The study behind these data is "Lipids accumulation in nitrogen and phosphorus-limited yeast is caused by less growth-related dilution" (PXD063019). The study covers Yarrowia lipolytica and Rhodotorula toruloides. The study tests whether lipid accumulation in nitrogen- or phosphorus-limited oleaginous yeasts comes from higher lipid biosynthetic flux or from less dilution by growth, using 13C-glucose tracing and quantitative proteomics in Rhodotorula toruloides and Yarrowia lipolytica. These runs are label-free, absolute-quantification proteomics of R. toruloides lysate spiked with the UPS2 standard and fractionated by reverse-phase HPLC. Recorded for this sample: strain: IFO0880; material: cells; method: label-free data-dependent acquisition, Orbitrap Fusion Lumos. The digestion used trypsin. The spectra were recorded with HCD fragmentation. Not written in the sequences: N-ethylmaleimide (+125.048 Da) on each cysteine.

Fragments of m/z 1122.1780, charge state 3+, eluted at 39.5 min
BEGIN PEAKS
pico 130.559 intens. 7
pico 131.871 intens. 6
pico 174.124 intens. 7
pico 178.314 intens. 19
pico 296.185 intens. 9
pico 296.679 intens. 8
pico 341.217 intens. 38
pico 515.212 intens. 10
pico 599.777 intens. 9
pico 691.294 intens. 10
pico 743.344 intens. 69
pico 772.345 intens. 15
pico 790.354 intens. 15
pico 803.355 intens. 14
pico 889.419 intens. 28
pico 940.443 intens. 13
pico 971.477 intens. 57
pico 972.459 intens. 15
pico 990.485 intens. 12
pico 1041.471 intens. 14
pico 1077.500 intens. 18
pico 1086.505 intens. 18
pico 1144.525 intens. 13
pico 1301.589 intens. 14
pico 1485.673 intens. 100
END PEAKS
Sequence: SFMTHSVVTSPSSSSTQQPSSQDPNASSSSPPK
Confidence in the match: highly likely
Calculated mass: 3363.5161 Da
Precursor error: -1.2 ppm
Explained intensity: 85%
Protein: DUF3074 domain-containing protein (FGENESH: predicted gene_1.642, A0A0K3CCC2)
Protein positions: 157-189
Species: Rhodotorula toruloides
Neutral mass: 3363.512 Da
Peak assignments: 1485.673 is y15 | 743.344 is y15^2+ | 971.477 is y10 | 341.217 is y3 | 889.419 is b8 | 1086.505 is y11 | 1077.500 is b10 | 772.345 is b7-H2O | 790.354 is b7 | 972.459 is b9-H2O | 1301.589 is y13 | 803.355 is b16-H2O^2+ | 940.443 is b18^2+ | 1144.525 is y23^2+ | 990.485 is b9 | 691.294 is b6 | 515.212 is int PSSQD